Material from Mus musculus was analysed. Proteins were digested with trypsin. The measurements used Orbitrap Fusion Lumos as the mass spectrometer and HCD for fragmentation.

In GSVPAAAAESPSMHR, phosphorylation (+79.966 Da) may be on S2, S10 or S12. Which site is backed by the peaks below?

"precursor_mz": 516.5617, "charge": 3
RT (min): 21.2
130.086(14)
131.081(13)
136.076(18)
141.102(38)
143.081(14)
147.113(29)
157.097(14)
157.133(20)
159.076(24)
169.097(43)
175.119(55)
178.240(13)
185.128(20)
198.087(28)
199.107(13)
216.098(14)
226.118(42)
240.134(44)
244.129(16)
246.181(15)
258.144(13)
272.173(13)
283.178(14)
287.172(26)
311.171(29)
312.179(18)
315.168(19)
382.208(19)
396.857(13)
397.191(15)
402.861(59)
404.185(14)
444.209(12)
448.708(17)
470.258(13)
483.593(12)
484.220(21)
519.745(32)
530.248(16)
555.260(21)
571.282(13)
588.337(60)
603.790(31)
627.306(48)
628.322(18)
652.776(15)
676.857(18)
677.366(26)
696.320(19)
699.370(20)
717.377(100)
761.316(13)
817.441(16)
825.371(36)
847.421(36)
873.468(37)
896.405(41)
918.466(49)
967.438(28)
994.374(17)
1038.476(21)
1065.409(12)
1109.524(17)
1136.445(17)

Modification at S10 explains y4 at 530.248 and y5 at 627.306; modification at S12 does not. The evidence from b3 at 244.129, y8 at 994.374 and y10 at 1136.445 fits S10 and not S2. S10 is the modified position, so the peptide reads GSVPAAAAES[Phospho]PSMHR.

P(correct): 99%
Annotation:
175.119	y1
226.118	b3-H2O
240.134	internal PAA
244.129	b3
311.171	internal PAAA
312.179	y2
382.208	internal PAAAA
448.708	y8-H3PO4 2+
484.220	y9-H3PO4 2+
519.745	y10-H3PO4 2+
530.248	y4
555.260	y11-H3PO4 2+
603.790	y12-H3PO4 2+
627.306	y5
652.776	y12 2+
696.320	y6-H3PO4
825.371	y7-H3PO4
896.405	y8-H3PO4
967.438	y9-H3PO4
994.374	y8
1038.476	y10-H3PO4
1065.409	y9
1109.524	y11-H3PO4
1136.445	y10